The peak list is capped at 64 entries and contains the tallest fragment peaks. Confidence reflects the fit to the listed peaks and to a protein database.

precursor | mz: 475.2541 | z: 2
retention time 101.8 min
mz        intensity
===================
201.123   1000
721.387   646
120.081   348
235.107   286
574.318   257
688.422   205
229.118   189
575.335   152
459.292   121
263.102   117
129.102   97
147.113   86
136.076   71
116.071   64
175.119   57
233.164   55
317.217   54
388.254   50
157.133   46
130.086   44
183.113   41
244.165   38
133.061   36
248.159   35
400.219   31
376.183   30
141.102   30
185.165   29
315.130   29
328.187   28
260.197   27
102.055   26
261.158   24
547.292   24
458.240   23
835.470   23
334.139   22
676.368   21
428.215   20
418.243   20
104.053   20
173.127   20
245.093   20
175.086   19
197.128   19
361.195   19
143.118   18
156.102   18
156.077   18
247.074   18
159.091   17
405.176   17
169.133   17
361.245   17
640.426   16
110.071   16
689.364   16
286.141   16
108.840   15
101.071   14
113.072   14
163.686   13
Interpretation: DLFDAAGLK - 99%
Modified residues: none
Formula: C43H68N10O14
Theoretical neutral mass: 948.4916 Da
Precursor mass error: +2.1 ppm
Share of listed intensity explained: 72%
Neutral mass: 948.494 Da
Identified fragments:
ion	m/z
y1	147.113
y2	260.197
y3	317.217
y4	388.254
y5	459.292
y6	574.318
y7	721.387
y7(2+)	361.195
b2	229.118
b3	376.183
y1-18	129.102
y1-17	130.086
a2	201.123
int LF-28	233.164
int FD-28	235.107
int LF	261.158
int FD	263.102
int DAAG	315.130
int FDA	334.139
int FDAA	405.176
Imm-F	120.081

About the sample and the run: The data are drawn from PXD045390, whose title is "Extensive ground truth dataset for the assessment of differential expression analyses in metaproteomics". Digestion: trypsin. The peptide ions were fragmented by HCD; the mass spectrometer was Orbitrap Exploris 480.